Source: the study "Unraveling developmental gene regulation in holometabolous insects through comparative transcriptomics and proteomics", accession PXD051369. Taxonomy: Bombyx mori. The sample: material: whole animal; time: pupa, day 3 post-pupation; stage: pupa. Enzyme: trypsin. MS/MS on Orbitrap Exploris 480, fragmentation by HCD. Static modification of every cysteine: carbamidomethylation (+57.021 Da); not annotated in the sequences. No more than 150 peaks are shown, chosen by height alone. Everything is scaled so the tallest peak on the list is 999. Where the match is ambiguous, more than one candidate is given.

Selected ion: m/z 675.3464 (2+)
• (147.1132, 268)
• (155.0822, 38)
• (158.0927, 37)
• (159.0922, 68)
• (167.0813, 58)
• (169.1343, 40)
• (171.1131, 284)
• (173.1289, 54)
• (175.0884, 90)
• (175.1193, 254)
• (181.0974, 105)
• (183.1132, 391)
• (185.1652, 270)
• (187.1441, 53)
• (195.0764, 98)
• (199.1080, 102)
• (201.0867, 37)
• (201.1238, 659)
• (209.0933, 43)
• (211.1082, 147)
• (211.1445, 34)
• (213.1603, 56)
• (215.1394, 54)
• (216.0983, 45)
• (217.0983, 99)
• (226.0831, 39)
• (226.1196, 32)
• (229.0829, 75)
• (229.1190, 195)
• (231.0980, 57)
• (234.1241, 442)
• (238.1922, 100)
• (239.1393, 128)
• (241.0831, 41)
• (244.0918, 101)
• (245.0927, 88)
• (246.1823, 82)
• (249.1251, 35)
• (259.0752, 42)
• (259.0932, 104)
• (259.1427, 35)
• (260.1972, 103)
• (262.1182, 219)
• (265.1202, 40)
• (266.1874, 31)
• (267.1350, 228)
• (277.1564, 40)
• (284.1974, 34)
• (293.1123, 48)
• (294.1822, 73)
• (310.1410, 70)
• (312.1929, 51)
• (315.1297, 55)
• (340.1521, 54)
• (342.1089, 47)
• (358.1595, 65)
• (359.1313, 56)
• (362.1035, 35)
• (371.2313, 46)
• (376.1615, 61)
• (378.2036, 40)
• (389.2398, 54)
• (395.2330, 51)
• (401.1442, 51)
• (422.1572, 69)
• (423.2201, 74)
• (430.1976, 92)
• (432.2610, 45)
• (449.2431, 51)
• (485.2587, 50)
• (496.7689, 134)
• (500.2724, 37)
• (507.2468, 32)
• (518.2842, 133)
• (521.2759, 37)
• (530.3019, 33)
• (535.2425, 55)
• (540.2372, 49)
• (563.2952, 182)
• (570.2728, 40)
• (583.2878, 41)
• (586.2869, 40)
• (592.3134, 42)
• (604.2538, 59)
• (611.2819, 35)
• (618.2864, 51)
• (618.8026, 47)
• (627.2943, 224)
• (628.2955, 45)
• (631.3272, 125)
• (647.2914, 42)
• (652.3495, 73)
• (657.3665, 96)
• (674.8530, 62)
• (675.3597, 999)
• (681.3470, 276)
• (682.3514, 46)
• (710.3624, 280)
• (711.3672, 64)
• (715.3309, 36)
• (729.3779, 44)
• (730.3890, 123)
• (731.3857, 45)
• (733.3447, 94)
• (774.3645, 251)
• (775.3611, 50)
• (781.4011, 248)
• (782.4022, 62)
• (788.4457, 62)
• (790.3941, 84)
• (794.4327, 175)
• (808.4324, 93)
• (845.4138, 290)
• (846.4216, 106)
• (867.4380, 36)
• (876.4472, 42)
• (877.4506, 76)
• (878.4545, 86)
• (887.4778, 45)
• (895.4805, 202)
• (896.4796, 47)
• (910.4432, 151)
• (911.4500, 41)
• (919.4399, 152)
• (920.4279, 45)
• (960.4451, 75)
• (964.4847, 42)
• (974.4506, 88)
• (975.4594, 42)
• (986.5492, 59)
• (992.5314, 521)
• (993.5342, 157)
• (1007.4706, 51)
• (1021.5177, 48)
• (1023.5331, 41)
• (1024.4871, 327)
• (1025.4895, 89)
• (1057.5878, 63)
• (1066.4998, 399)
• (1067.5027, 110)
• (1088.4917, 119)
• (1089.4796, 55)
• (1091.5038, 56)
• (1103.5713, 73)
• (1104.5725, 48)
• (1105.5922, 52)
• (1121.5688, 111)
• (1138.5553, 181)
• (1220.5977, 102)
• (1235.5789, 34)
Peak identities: {"147.11": "y1+ +K", "260.20": "y2+ +L", "389.24": "y3+ +E", "518.28": "y4+ +E", "681.35": "y5+ +Y", "794.43": "y6+ +L", "895.48": "y7+ +T", "992.53": "y8+ +P", "496.77": "y8++", "1121.57": "y9+ +E", "229.12": "b2+ +EV", "358.16": "b3+ +E", "371.23": "y3-H2O+", "500.27": "y4-H2O+", "878.45": "y7-NH3+", "1103.57": "y9-H2O+", "211.11": "b2-H2O+", "340.15": "b3-H2O+", "201.12": "a2+", "294.18": "int PTL-H2O", "312.19": "int PTL", "378.20": "int TLY", "422.16": "int YEE", "507.25": "int TLYE", "535.24": "int LYEE", "733.34": "int PTLYEE", "682.35": "y5+ 13C", "896.48": "y7+ 13C", "993.53": "y8+ 13C", "1104.57": "y9-H2O+ 13C"}
Proposed peptide: EVEPTLYEELK (confidence 99%)
Modifications: none
Chemical formula: C61H96N12O22
Calculated monoisotopic mass: 1348.6762 Da
Error: +1.5 ppm
Bonds covered: 9 of 10
Neutral mass: 1348.678 Da
Residues whose order the peaks leave open: E1-V2
Apparently also in the isolation window: NFNEAFGFM[Oxidation]TR (2+), giving y1+ 175.12, b2+ 262.12, b3+ 376.16, y4+ 570.27, y5+ 627.29, y6+ 774.36, y9+ 1088.49